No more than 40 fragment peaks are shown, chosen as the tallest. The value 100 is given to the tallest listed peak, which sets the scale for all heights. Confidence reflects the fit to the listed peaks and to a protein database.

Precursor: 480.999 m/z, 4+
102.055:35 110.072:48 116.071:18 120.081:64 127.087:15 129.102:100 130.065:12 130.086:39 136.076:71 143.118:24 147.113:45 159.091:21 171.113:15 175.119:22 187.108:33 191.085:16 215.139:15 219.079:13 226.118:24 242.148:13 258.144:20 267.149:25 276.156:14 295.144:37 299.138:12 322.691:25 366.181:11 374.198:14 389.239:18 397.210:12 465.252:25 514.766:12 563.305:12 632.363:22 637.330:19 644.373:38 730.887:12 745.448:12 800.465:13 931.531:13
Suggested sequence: M[Oxidation]AELASNKEWLDKIEK (secure)
Chemical formula: C84H137N21O28S
Calculated mass: 1919.9663 Da
Intensity explained: 39%
Protein: Spectrin beta chain, non-erythrocytic 1 (SPTBN1, Q01082)
Residues: 1320-1335
Organism: Homo sapiens
Neutral mass: 1919.967 Da
Order not shown by the fragments: M1-A2, E3-L4, A5-E9, D12-K13
Explained peaks: 129.10 -> y(1)-H2O, 147.11 -> y(1), 130.09 -> y(1)-NH3, 102.06 -> imm. E, 632.36 -> y(5), 159.09 -> imm. W, 258.14 -> y(2)-H2O, 389.24 -> y(3), 191.09 -> a(2), 276.16 -> y(2), 931.53 -> y(7), 219.08 -> b(2), 397.21 -> b(4)-CH4SO, 730.89 -> y(12)²⁺, 745.45 -> y(6)

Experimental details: The sample under study is from Homo sapiens. Fragmentation was done with HCD.